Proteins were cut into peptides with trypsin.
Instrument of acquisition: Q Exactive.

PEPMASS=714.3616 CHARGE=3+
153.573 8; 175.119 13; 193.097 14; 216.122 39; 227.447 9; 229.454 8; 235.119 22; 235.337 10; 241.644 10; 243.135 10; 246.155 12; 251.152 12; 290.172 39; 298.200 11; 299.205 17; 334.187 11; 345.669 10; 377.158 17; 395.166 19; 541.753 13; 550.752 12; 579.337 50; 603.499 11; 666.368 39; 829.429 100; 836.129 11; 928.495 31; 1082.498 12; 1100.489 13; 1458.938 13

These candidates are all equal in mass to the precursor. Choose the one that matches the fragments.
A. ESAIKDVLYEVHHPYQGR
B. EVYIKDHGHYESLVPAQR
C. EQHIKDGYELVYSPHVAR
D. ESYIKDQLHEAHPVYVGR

Answer: C
Count of matched b and y ions: 1 for A, 1 for B, 11 for C and 1 for D.

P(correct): 99%
Explained peaks: 175.119 -> y1+, 246.155 -> y2+, 241.644 -> y4++, 579.337 -> y5+, 290.172 -> y5++, 666.368 -> y6+, 829.429 -> y7+, 928.495 -> y8+, 395.166 -> b3+, 1100.489 -> b9+, 550.752 -> b9++, 377.158 -> b3-H2O+, 1082.498 -> b9-H2O+, 541.753 -> b9-H2O++, 235.119 -> int PH, 243.135 -> int EL, 251.152 -> int HI, 334.187 -> int PHV